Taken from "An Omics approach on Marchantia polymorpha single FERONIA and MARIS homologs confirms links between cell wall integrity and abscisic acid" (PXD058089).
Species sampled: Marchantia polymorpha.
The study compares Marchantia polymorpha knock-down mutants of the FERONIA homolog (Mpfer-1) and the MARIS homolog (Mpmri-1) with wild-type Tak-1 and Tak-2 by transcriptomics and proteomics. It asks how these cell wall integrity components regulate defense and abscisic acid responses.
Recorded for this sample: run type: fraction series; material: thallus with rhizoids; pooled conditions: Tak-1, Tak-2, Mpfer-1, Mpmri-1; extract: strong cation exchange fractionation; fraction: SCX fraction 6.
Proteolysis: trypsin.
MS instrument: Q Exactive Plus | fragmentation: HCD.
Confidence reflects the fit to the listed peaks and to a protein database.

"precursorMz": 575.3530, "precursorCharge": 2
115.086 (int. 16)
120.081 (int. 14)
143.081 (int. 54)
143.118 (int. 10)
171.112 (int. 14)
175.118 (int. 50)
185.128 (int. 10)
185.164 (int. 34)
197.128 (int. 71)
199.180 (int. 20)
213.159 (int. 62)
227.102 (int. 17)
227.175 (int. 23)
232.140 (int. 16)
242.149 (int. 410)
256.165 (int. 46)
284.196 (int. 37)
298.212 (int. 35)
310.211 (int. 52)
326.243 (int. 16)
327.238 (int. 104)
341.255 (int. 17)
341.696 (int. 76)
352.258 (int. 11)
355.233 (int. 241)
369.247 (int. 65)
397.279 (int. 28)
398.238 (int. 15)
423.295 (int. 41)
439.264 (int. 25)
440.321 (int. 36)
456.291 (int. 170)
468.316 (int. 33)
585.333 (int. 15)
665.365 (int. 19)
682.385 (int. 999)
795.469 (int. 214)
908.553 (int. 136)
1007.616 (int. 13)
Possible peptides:
#1 AAVLLPEPALR, secure
Chemical formula: C53H92N14O14
Calculated monoisotopic mass: 1148.6917 Da
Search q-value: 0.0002
Measured neutral mass: 1148.691 Da
Residues whose order the peaks leave open: P8-L10
Annotation:
115.086 (int. 16) = a2
120.081 (int. 14) = ?
143.081 (int. 54) = b2
143.118 (int. 10) = int(AV-CO)
171.112 (int. 14) = int(AV)
175.118 (int. 50) = y1
185.128 (int. 10) = int(AL)
185.164 (int. 34) = int(VL-CO)
197.128 (int. 71) = ?
199.180 (int. 20) = int(LL-CO)
213.159 (int. 62) = int(VL)
227.102 (int. 17) = int(PE)
227.175 (int. 23) = int(LL)
232.140 (int. 16) = ?
242.149 (int. 410) = b3
256.165 (int. 46) = ?
284.196 (int. 37) = int(AVL)
298.212 (int. 35) = ?
310.211 (int. 52) = ?
326.243 (int. 16) = int(VLL)
327.238 (int. 104) = a4
341.255 (int. 17) = ?
341.696 (int. 76) = y6^2
352.258 (int. 11) = ?
355.233 (int. 241) = b4
369.247 (int. 65) = ?
397.279 (int. 28) = int(AVLL)
398.238 (int. 15) = y7^2
423.295 (int. 41) = int(VLLP)
439.264 (int. 25) = y4-NH3
440.321 (int. 36) = a5
456.291 (int. 170) = y4
468.316 (int. 33) = b5
585.333 (int. 15) = y5
665.365 (int. 19) = y6-NH3
682.385 (int. 999) = y6
795.469 (int. 214) = y7
908.553 (int. 136) = y8
1007.616 (int. 13) = y9